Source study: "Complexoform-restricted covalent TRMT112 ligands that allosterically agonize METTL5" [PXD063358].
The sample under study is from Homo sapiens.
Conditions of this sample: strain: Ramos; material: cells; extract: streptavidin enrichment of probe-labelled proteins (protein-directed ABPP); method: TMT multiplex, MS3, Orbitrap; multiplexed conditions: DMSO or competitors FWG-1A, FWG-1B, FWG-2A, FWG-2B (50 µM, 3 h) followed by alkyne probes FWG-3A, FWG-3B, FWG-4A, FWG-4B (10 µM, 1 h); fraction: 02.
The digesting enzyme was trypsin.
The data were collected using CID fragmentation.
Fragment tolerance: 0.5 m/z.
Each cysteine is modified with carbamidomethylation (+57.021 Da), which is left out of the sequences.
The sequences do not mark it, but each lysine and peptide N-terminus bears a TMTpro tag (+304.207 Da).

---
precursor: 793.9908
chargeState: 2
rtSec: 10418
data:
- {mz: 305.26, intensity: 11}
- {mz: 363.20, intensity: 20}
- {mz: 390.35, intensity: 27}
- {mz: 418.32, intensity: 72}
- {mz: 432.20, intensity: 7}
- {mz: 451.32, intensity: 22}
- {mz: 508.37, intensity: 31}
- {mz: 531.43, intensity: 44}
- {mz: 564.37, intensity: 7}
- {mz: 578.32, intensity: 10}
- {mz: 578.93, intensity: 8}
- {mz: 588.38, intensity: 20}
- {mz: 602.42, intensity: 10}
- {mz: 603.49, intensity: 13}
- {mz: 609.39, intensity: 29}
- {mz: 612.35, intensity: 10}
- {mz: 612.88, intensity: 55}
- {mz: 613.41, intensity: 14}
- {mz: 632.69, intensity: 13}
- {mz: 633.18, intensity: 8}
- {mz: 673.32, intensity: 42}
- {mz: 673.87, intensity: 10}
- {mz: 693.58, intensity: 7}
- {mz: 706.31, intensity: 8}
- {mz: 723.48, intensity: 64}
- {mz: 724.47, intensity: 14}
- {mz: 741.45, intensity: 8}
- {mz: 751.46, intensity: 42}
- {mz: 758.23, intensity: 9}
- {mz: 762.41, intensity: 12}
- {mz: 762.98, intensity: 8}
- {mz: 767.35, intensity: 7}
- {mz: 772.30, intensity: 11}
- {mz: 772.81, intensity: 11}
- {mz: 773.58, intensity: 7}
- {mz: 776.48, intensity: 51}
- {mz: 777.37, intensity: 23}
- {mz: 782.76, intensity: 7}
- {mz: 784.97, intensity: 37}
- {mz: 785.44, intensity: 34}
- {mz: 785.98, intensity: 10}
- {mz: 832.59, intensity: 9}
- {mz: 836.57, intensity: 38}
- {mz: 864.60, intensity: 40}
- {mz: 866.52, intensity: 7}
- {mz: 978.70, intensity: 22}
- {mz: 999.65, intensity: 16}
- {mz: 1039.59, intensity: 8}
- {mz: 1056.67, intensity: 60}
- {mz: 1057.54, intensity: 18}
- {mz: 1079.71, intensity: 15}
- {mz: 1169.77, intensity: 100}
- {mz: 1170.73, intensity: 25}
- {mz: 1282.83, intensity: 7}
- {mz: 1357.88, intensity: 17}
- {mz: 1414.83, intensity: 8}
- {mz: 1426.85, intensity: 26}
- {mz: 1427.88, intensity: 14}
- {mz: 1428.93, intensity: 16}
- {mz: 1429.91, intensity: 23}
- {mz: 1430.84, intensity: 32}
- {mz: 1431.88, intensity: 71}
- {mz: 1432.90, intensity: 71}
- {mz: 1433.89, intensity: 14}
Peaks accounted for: 451.32 (y_1+), 508.37 (y_2+), 609.39 (y_3+), 723.48 (y_4+), 836.57 (y_5+), 999.65 (y_6+), 1056.67 (y_7+), 1169.77 (y_8+), 418.32 (b_1+), 531.43 (b_2+), 588.38 (b_3+), 751.46 (b_4+), 864.60 (b_5+), 978.70 (b_6+), 1079.71 (b_7+), 706.31 (y_4-NH3+), 1039.59 (y_7-NH3+), 390.35 (a_1+), 784.97 (parent-H2O++), 724.47 (y_4+ M+1), 1057.54 (y_7+ M+1), 1170.73 (y_8+ M+1)
Best candidate: ILGYINTGK (confident, 99%)
Modifications: only the fixed ones
Elemental formula: C61[13C]14H125N13[15N]4O19
Theoretical neutral mass: 1585.9689 Da
Mass error: -1.2 ppm
Share of listed intensity explained: 50%
Backbone bonds with an ion: 8 of 8
Source protein: Aldehyde dehydrogenase, mitochondrial (ALDH2, P05091)
Location: 370-378
Neutral mass: 1585.967 Da